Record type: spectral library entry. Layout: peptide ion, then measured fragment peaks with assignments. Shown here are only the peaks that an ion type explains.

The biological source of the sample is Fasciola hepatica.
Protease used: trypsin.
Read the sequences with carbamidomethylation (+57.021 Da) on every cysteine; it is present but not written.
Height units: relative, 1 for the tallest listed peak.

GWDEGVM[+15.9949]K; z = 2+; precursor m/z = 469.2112
694.304 1.000 y6
937.406 0.491 parent
216.113 0.425 a2
579.279 0.393 y5
244.104 0.382 b2
630.307 0.244 y6-CH4SO
450.234 0.174 y4
294.146 0.080 y2
359.138 0.080 b3
Chance of being right: 90%

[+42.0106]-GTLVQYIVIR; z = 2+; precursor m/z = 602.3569
791.474 1.000 y6
314.169 0.758 b3
890.537 0.691 y7
413.237 0.529 b4
387.269 0.442 y3
663.413 0.309 y5
288.198 0.281 y2
500.354 0.235 y4
817.425 0.235 b7
704.351 0.206 b6
541.300 0.141 b5
286.177 0.133 a3
385.242 0.132 a4
201.083 0.118 b2
873.518 0.104 y7-NH3
Chance of being right: 99%

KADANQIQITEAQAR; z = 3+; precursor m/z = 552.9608
675.341 1.000 y6
788.427 0.799 y7
916.486 0.573 y8
628.304 0.542 b6
869.446 0.419 b8
445.251 0.405 y4
574.296 0.354 y5
899.466 0.169 y8-NH3
741.387 0.164 b7
898.478 0.133 y8-H2O
1083.591 0.119 b10
982.533 0.110 b9
374.220 0.098 y3
611.274 0.082 b6-NH3
852.431 0.076 b8-NH3
483.222 0.069 b5-NH3
1212.610 0.069 b11
1194.599 0.063 b11-H2O
Chance of being right: 99%

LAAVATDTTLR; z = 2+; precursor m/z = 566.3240
777.396 1.000 y7
706.366 0.879 y6
256.163 0.821 b3
876.480 0.753 y8
759.399 0.638 y7-H2O
490.302 0.637 y4
1018.558 0.636 y10
327.239 0.584 a4
185.128 0.507 b2
355.234 0.469 b4
605.321 0.348 y5
157.133 0.289 a2
242.151 0.289 internal AAV
642.359 0.263 b7
Chance of being right: 99%

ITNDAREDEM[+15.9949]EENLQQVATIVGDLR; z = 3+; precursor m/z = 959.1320
844.490 1.000 y8
1071.625 0.346 y10
943.547 0.336 y9
773.451 0.332 y7
288.203 0.319 y2
559.319 0.285 y5
460.246 0.224 y4
1199.681 0.223 y11
838.857 0.204 b14++
2185.942 0.193 b19-H2O
1563.623 0.175 b13
672.405 0.165 y6
2031.926 0.156 b17
1191.513 0.155 b10
1658.708 0.115 b14-H2O
902.893 0.097 b15++
1051.980 0.093 b18++
966.915 0.090 b16++
894.368 0.088 b15-NH3++
671.347 0.087 b6
1150.020 0.087 b20-H2O++
1426.819 0.087 y13
1182.638 0.081 y11-NH3
1312.751 0.080 y12
Chance of being right: 99%

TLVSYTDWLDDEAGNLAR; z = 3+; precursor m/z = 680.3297
601.342 1.000 y6
530.304 0.582 y5
845.405 0.460 y8
960.433 0.425 y9
730.396 0.389 y7
942.436 0.286 y9-H2O
1073.530 0.248 y10
215.143 0.180 b2
187.145 0.150 a2
314.207 0.120 b3
960.471 0.120 y17-H2O++
780.383 0.106 b7
1061.531 0.098 b9-H2O
564.310 0.090 b5
136.078 0.090 immonium Y
246.159 0.068 y2
Chance of being right: 99%